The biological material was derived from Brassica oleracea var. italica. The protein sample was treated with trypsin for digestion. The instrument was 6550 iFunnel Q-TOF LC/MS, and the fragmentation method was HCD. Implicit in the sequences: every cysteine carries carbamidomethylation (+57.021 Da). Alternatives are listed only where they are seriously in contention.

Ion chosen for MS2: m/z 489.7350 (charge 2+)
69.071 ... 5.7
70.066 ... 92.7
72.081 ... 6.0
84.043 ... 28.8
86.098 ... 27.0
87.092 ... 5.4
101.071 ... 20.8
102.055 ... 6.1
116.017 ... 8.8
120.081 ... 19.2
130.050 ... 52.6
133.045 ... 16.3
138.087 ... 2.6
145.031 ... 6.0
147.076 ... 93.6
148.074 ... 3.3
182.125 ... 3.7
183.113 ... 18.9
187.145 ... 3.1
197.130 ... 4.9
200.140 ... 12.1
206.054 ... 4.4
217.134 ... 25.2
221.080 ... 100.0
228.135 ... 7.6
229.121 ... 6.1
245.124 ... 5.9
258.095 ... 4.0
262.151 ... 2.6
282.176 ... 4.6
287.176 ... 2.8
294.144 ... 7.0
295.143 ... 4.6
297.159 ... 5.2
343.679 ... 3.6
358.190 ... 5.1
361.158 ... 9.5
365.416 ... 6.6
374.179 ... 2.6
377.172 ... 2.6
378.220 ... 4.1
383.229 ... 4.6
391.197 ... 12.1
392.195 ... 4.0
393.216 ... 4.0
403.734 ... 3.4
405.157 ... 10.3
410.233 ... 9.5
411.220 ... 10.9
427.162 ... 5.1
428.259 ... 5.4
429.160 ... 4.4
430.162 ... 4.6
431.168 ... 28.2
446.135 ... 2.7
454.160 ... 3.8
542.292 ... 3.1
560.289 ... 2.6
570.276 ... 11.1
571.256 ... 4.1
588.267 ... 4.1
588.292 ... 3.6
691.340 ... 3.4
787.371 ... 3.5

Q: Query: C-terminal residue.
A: Glutamine (Q)

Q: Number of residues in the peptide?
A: A total of 8 residues.

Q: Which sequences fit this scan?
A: QVSICPFQ
Est. probability: 90%

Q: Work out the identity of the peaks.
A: 147.076 is y1, 294.144 is y2, 391.197 is y3, 228.135 is b2, 588.292 is b5, 130.050 is y1-NH3, 297.159 is b3-H2O, 410.233 is b4-H2O, 411.220 is b4-NH3, 570.276 is b5-H2O, 571.256 is b5-NH3, 101.071 is a1, 200.140 is a2, 287.176 is a3, 560.289 is a5, 405.157 is int. CPF, 70.066 is immonium P, 72.081 is immonium V, 84.043 is immonium Q-NH3, 86.098 is immonium L/I, 120.081 is immonium F

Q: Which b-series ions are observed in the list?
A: b2 and b5.

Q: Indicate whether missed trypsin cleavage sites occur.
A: It has none.